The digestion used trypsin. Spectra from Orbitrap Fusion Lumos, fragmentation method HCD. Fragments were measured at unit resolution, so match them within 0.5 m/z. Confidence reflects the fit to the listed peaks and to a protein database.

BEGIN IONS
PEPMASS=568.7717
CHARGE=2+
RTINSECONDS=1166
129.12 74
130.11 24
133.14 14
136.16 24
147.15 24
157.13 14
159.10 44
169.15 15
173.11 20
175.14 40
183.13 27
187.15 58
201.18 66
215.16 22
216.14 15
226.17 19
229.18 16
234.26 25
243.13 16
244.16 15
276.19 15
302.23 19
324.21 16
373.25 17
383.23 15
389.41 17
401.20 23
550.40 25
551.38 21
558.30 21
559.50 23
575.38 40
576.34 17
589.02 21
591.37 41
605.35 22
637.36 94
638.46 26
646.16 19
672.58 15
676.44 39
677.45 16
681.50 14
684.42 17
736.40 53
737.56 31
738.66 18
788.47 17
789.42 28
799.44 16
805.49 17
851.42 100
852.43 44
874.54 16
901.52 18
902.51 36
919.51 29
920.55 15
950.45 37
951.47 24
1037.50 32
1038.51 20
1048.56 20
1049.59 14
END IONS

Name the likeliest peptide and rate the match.
VSVDVSC[Carbamidomethyl]NTR
Match confidence: 0.99

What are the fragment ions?
y(7)+ 851.42
y(5)+ 637.36
b(2)+ 187.15
y(6)+ 736.40
a(2)+ 159.10
y(7)+ 13C 852.43
y(1)+ 175.14
y(8)+ 950.45
y(9)+ 1037.50
y(6)+ 13C 737.56
y(5)+ 13C 638.46
y(4)+ 550.40
y(8)+ 13C 951.47
b(4)+ 401.20
y(9)+ 13C 1038.51
a(4)+ or y(3)-NH3+ 373.25
b(2)-H2O+ 169.15
y(2)+ 276.19
b(4)-H2O+ 383.23
y(1)-H2O+ 157.13

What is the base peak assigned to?
Assignment for m/z 851.42: y(7)+, i.e. the last 7 residues (DVSCNTR), charge 1+.

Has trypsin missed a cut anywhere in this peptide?
The peptide contains none.

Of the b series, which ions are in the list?
b2 and b4.

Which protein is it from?
Triosephosphate isomerase (A0A913Y7B0), residues 195 to 204.